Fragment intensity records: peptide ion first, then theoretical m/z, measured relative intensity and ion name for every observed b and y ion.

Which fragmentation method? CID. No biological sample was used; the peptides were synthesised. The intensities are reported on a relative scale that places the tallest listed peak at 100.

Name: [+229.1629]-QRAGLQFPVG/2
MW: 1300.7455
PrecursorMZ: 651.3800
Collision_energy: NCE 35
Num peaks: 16
272.160 30 y3
378.240 4 b5++
419.229 15 y4
442.269 91 b6++
472.769 2 y9++
514.330 3 b2
515.803 46 b7++
547.287 1 y5
564.330 52 b8++
585.367 8 b3
613.864 100 b9++
755.473 12 b5
883.531 37 b6
944.531 1 y9
1030.599 59 b7
1127.652 1 b8

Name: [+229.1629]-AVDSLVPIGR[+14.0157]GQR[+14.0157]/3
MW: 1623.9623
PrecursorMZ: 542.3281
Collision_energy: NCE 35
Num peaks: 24
189.135 12 y1
272.669 1 y4++
301.207 15 b1
317.193 2 y2
357.722 3 y6++
374.215 13 y3
400.276 9 b2
406.248 41 y7++
512.325 7 y9++
515.303 88 b3
555.841 100 y10++
601.353 5 y5
602.335 36 b4
613.354 19 y11++
626.385 8 b10++
654.896 6 b11++
662.888 26 y12++
714.437 6 y6
715.419 98 b5
718.925 25 b12++
811.490 18 y7
814.487 53 b6
911.540 1 b7
1024.624 1 b8

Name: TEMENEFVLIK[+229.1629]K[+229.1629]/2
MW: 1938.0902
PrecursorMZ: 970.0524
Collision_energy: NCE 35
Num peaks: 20
376.276 20 y1
491.181 5 b4
605.224 4 b5
724.966 2 y8++
733.534 6 y2
734.266 2 b6
782.418 1 b11++
789.487 2 y9++
846.618 1 y3
855.007 1 y10++
881.335 1 b7
919.529 5 y11++
959.702 82 y4
980.403 100 b8
1058.770 5 y5
1093.487 4 b9
1206.571 1 b10
1334.881 2 y7
1448.924 2 y8
1563.829 9 b11

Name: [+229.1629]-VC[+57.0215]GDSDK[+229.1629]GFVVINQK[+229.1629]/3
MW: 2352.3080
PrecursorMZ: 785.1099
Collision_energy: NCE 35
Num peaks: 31
329.239 7 b1
376.276 35 y1
415.768 5 y5++
489.269 13 b2
504.334 15 y2
538.837 7 y7++
546.291 9 b3
567.348 5 y8++
610.821 9 b7++
618.377 29 y3
639.332 16 b8++
661.318 36 b4
712.866 16 b9++
731.461 47 y4
745.977 100 y9++
748.350 47 b5
762.400 82 b10++
803.490 13 y10++
811.934 35 b11++
830.530 31 y5
847.006 56 y11++
863.377 55 b6
868.476 18 b12++
904.520 5 y12++
925.498 13 b13++
929.598 9 y6
933.030 4 y13++
989.527 11 b14++
1013.046 31 y14++
1076.667 7 y7
1133.688 11 y8